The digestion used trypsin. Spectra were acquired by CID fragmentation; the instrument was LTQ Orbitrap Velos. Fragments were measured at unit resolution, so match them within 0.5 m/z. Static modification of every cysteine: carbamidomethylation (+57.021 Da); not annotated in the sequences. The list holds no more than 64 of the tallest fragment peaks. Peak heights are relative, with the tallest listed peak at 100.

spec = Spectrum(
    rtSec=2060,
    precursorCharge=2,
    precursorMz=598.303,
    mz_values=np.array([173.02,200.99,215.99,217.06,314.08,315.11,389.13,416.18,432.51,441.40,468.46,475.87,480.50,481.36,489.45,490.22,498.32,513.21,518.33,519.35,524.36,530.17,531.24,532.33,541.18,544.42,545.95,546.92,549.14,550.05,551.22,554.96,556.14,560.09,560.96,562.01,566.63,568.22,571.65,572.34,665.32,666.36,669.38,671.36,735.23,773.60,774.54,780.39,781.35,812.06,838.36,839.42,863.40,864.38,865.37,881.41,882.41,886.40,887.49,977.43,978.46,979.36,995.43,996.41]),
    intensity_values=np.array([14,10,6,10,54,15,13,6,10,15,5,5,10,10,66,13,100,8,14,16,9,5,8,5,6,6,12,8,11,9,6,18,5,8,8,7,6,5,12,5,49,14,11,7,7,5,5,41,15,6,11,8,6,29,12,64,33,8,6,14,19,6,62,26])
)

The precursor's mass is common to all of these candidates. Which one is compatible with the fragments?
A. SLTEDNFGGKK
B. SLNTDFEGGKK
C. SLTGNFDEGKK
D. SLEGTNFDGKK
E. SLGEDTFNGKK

B, SLNTDFEGGKK.

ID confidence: 99%
Fragment matches: 173.02 is a2 | 200.99 is b2 | 315.11 is b3 | 389.13 is y4 | 416.18 is b4 | 441.40 is y8(2+) | 489.45 is y9-H2O(2+) | 498.32 is y9(2+) | 513.21 is b5-H2O | 518.33 is y5 | 531.24 is b5 | 545.95 is y10-H2O(2+) | 554.96 is y10(2+) | 665.32 is y6 | 666.36 is y6+i | 780.39 is y7 | 781.35 is y7+i | 863.40 is y8-H2O | 864.38 is b8 | 865.37 is b8+i | 881.41 is y8 | 882.41 is y8+i | 977.43 is y9-H2O | 978.46 is y9-NH3 | 979.36 is y9-NH3+i | 995.43 is y9 | 996.41 is y9+i